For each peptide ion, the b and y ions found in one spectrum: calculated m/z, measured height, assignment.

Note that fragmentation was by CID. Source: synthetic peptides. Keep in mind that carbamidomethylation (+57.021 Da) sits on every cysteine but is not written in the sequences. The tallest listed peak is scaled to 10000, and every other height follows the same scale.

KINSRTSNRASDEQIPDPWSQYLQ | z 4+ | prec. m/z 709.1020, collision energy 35
234.1415=28 b6³⁺;
242.1863=191 b2;
260.1605=1963 y2;
263.1522=37 b7³⁺;
300.1848=31 b5²⁺;
301.1665=41 b8³⁺;
350.7086=12 b6²⁺;
353.2002=75 b9³⁺;
376.8793=23 b10³⁺;
405.8899=98 b11³⁺;
423.2238=1700 y3;
443.2613=32 b4;
444.2322=248 b12³⁺;
451.2462=10 b8²⁺;
487.2465=528 b13³⁺;
529.2967=33 b9²⁺;
529.9326=5737 b14³⁺;
551.2824=971 y4;
564.8152=191 b10²⁺;
599.9783=869 b16³⁺;
608.3312=99 b11²⁺;
638.3144=10000 y5;
638.3206=10000 b17³⁺;
665.8447=1132 b12²⁺;
670.6715=546 b18³⁺;
700.4100=2029 b6;
730.3660=256 b13²⁺;
732.6979=3933 b19³⁺;
787.4421=254 b7;
794.3953=5044 b14²⁺;
797.7156=261 y20³⁺;
824.3937=114 y6;
826.7263=184 y21³⁺;
850.9374=4194 b15²⁺;
899.4637=749 b16²⁺;
901.4850=150 b8;
902.4353=818 y23³⁺;
921.4465=2379 y7;
956.9772=2228 b17²⁺;
1005.5036=274 b18²⁺;
1023.9794=13 y17²⁺;
1036.4734=222 y8;
1057.5861=26 b9;
1067.4955=26 y18²⁺;
1098.5432=170 b19²⁺;
1128.6232=18 b10;
1133.5262=5581 y9;
1206.0885=189 b21²⁺;
1215.6553=6 b11;
1239.5858=23 y21²⁺;
1246.6102=551 y10;
1287.6202=308 b22²⁺;
1330.6823=5 b12;
1374.6688=42 y11;
1503.7114=19 y12;
1797.9202=8 b16

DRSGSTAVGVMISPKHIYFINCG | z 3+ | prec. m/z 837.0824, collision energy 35
236.0699=71 y2;
272.1353=73 b2;
338.1565=197 b7²⁺;
350.1129=1050 y3;
359.1674=190 b3;
416.1888=360 b4;
416.2014=360 b9²⁺;
463.1969=406 y4;
465.7356=737 b10²⁺;
503.2209=405 b5;
512.2394=220 y8²⁺;
531.2559=489 b11²⁺;
576.2869=411 y9²⁺;
587.7979=576 b12²⁺;
604.2686=588 b6;
610.2654=1110 y5;
624.8134=677 y10²⁺;
631.3139=1420 b13²⁺;
668.3293=483 y11²⁺;
675.3057=1063 b7;
743.8878=2393 b15²⁺;
773.3287=1661 y6;
774.3741=2610 b8;
790.3916=2561 y13²⁺;
812.4172=6211 b16²⁺;
831.3955=96 b9;
868.4366=244 y15²⁺;
868.9592=2603 b17²⁺;
886.4128=249 y7;
930.4639=2122 b10;
950.4909=3682 b18²⁺;
953.4893=222 y17²⁺;
1024.0251=2489 b19²⁺;
1047.5292=338 y19²⁺;
1061.5044=1298 b11;
1076.0399=433 y20²⁺;
1080.5671=10000 b20²⁺;
1119.5559=478 y21²⁺;
1137.5886=1931 b21²⁺;
1151.5667=203 y9;
1174.5885=1458 b12;
1197.6064=162 y22²⁺;
1217.6039=158 b22²⁺;
1248.6194=810 y10;
1261.6205=1191 b13;
1335.6514=509 y11;
1358.6732=61 b14;
1448.7355=85 y12;
1486.7682=111 b15;
1579.7760=75 y13;
1623.8271=17 b16;
1736.9113=39 b17

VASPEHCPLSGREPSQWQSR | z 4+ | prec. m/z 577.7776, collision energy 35
171.1128=186 b2;
175.1190=4 y1;
258.1448=280 b3;
262.1510=62 y2;
288.6481=82 y4²⁺;
311.1532=8 b6²⁺;
352.6774=37 y5²⁺;
355.1976=25 b4;
390.2096=126 y3;
391.1685=75 b7²⁺;
396.1934=6 y6²⁺;
439.6949=193 b8²⁺;
439.8813=193 y11³⁺;
474.2261=88 b13³⁺;
477.5760=19 y12³⁺;
484.2402=6 b5;
496.2369=310 b9²⁺;
506.5770=30 b14³⁺;
509.2411=255 y8²⁺;
535.5877=2239 b15³⁺;
539.7529=142 b10²⁺;
563.2705=911 y14³⁺;
576.2889=5 y4;
587.2916=24 y9²⁺;
608.9568=241 y15³⁺;
615.8024=351 y10²⁺;
621.2991=35 b6;
651.9710=238 y16³⁺;
659.3184=1322 y11²⁺;
682.9865=26 b18³⁺;
684.3219=3394 y17³⁺;
704.3475=47 y5;
713.3326=10000 y18³⁺;
715.8604=162 y12²⁺;
759.3619=9 b14²⁺;
764.3868=929 y13²⁺;
781.3298=75 b7;
791.3795=4 y6;
802.8779=14 b15²⁺;
844.4021=40 y14²⁺;
866.9072=71 b16²⁺;
878.3825=3 b8;
888.4323=13 y7;
912.9316=10 y15²⁺;
977.4528=2 y16²⁺;
991.4666=15 b9;
1069.4952=6 y18²⁺

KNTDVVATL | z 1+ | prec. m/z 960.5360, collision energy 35
304.1867=15 y3;
344.1928=258 b3;
403.2551=59 y4;
459.2198=2258 b4;
502.3235=105 y5;
558.2882=3870 b5;
617.3505=146 y6;
657.3566=7202 b6;
718.3981=127 y7;
728.3937=8945 b7;
829.4414=10000 b8;
832.4411=288 y8

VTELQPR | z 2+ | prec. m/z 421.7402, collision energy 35
175.1190=101 y1;
201.1234=3611 b2;
257.1608=7 y4²⁺;
272.1717=4153 y2;
321.6821=355 y5²⁺;
330.1660=750 b3;
372.2060=1704 y6²⁺;
400.2303=2428 y3;
443.2500=1138 b4;
513.3143=3357 y4;
571.3086=1902 b5;
642.3569=10000 y5;
668.3614=35 b6;
743.4046=1490 y6